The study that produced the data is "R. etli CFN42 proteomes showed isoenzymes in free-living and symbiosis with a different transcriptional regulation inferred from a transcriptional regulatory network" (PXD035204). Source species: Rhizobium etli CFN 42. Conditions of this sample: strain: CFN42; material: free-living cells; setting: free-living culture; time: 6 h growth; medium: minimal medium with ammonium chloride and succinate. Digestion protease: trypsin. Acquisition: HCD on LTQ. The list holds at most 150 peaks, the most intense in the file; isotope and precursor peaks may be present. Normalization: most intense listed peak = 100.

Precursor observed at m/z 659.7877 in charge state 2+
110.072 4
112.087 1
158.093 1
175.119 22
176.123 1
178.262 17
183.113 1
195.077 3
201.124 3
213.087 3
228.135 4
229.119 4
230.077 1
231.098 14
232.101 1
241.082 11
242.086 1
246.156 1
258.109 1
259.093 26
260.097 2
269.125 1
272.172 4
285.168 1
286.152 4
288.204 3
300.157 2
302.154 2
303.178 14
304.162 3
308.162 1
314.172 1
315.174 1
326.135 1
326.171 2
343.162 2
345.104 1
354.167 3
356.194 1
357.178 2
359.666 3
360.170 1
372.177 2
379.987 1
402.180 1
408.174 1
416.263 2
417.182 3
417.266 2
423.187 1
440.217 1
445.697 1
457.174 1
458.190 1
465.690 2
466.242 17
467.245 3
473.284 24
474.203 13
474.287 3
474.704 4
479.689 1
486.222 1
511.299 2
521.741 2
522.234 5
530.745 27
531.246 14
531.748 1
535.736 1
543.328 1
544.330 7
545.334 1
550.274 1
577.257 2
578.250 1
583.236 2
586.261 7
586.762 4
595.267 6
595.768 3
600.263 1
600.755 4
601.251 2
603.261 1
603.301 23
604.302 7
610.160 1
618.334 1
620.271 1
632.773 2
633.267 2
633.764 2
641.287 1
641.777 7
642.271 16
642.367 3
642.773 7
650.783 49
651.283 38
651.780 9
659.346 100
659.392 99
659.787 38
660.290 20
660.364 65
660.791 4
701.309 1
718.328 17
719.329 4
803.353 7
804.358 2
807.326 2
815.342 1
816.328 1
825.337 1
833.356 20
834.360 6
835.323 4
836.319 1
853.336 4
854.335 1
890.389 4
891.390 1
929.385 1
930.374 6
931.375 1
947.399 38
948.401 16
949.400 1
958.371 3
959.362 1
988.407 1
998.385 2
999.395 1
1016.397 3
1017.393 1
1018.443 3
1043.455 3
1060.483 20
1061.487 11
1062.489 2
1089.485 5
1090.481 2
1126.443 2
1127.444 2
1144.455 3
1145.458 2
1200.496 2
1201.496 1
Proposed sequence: EELNDDHYQR [99%]
Modifications: none
Error: +1.7 ppm
Matched intensity: 57%
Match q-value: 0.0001
Order taken from the database: none
Assigned peaks:
* 175.119 = y1
* 303.178 = y2
* 466.242 = y3
* 603.301 = y4
* 718.328 = y5
* 359.666 = y5++
* 833.356 = y6
* 417.182 = y6++
* 947.399 = y7
* 474.203 = y7++
* 1060.483 = y8
* 530.745 = y8++
* 595.267 = y9++
* 259.093 = b2
* 372.177 = b3
* 486.222 = b4
* 853.336 = b7
* 1016.397 = b8
* 1144.455 = b9
* 158.093 = y1-NH3
* 285.168 = y2-H2O
* 286.152 = y2-NH3
* 815.342 = y6-H2O
* 816.328 = y6-NH3
* 408.174 = y6-H2O++
* 929.385 = y7-H2O
* 930.374 = y7-NH3
* 465.690 = y7-NH3++
* 1043.455 = y8-NH3
* 521.741 = y8-H2O++
* 522.234 = y8-NH3++
* 586.261 = y9-H2O++
* 241.082 = b2-H2O
* 354.167 = b3-H2O
* 583.236 = b5-H2O
* 835.323 = b7-H2O
* 998.385 = b8-H2O
* 1126.443 = b9-H2O
* 231.098 = a2
* 825.337 = a7
* 988.407 = a8
* 650.783 = precursor-H2O++
* 659.787 = precursor++
* 228.135 = internal LN
* 230.077 = internal ND
* 343.162 = internal LND
* 345.104 = internal NDD
* 357.178 = internal ELN
* 458.190 = internal LNDD
* 110.072 = imm. H
* 112.087 = imm. R-NH3
* 176.123 = y1 13C
* 232.101 = a2 13C
* 242.086 = b2-H2O 13C
* 260.097 = b2 13C
* 360.170 = y5++ 13C
* 467.245 = y3 13C
* 474.704 = y7++ 13C
* 531.246 = y8++ 13C
* 531.748 = y8++ 13C2
* 586.762 = y9-H2O++ 13C
* 595.768 = y9++ 13C
* 604.302 = y4 13C
* 651.283 = precursor-H2O++ 13C
* 651.780 = precursor-H2O++ 13C2
* 660.290 = precursor++ 13C
* 660.791 = precursor++ 13C2
* 719.329 = y5 13C
* 834.360 = y6 13C
* 836.319 = b7-H2O 13C
* 854.335 = b7 13C
* 931.375 = y7-NH3 13C
* 948.401 = y7 13C
* 949.400 = y7 13C2
* 999.395 = b8-H2O 13C
* 1017.393 = b8 13C
* 1061.487 = y8 13C
* 1062.489 = y8 13C2
* 1127.444 = b9-H2O 13C
* 1145.458 = b9 13C